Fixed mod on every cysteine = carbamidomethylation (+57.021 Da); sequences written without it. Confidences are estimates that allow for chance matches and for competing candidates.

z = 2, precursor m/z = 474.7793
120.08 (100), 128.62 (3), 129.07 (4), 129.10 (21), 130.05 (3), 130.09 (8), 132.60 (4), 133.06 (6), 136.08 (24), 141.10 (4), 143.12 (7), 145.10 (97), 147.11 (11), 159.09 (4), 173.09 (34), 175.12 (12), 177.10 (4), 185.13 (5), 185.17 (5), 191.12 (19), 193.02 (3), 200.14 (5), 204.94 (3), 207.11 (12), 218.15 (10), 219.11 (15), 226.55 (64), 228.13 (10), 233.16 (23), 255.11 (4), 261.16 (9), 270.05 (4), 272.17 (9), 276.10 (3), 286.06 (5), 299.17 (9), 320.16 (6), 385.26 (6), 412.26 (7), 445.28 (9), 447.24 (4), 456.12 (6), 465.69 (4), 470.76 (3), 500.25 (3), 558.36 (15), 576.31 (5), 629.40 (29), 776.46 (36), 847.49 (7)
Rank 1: TAFALNLAK
Certainty: 99%
Lower-ranked matches: none
Modifications: none; Formula: C44H73N11O12; Calculated mass: 947.5440 Da; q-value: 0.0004; Taxon: Fervidobacterium changbaicum
Fragment assignments:
120.08	imm. F
129.10	y1-H2O
130.09	y1-NH3
145.10	a2
147.11	y1
173.09	b2
185.13	int(AL)
191.12	int(AF-CO)
200.14	y2-H2O
218.15	y2
219.11	int(AF)
228.13	int(LN)
299.17	int(ALN)
320.16	b3
412.26	int(ALNL)
445.28	y4
558.36	y5
629.40	y6
776.46	y7
847.49	y8

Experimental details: The sample derives from Fervidobacterium changbaicum. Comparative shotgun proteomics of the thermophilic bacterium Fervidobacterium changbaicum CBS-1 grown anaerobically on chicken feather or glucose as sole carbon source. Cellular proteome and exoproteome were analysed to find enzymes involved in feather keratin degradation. Recorded for this sample: strain: CBS-1; genome: CP026721. Peptides were generated by digestion with trypsin. MS used: Orbitrap Exploris 480.